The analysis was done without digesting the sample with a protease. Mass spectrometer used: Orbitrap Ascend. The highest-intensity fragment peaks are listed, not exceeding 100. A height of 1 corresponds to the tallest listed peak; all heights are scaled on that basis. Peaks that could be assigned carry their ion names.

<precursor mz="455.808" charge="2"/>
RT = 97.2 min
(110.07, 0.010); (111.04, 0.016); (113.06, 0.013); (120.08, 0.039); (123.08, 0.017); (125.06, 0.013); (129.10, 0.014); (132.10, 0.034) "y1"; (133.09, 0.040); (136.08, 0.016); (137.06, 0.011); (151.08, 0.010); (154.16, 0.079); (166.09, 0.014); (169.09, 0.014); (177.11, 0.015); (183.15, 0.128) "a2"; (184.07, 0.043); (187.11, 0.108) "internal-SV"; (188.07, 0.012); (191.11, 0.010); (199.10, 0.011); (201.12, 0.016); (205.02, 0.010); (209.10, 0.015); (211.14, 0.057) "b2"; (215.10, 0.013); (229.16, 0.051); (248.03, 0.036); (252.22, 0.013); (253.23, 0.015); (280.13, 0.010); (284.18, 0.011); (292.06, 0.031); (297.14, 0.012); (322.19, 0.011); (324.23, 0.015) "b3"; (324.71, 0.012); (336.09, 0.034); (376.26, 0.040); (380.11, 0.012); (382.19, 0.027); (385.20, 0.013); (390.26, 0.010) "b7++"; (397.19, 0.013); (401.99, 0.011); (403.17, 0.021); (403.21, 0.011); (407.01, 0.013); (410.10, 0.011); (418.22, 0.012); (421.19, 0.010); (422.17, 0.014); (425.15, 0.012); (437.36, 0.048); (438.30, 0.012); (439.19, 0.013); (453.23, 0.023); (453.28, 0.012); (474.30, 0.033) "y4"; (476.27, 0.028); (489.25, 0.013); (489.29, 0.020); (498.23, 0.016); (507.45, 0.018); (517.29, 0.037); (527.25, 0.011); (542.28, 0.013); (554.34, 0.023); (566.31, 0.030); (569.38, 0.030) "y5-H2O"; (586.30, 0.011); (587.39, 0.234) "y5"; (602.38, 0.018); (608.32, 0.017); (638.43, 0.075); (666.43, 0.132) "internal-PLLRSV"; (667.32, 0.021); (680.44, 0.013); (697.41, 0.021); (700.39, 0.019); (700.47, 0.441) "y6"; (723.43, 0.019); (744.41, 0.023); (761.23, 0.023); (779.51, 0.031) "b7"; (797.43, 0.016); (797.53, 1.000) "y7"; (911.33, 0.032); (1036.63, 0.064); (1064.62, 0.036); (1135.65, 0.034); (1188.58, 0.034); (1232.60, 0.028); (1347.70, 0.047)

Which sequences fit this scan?
LPLLRSVL
How sure: 90%
Also possible: LPLLRVLS - 5%
More than one sequence is compatible with the scan.

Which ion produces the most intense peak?
m/z 797.53 is identified as y7, representing the last 7 residues (PLLRSVL), charge 1+.

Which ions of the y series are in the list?
y1, y4, y5, y6 and y7.

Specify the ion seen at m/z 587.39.
The peak at m/z 587.39 is assigned to y5, which represents the last 5 residues (LRSVL), charge 1+.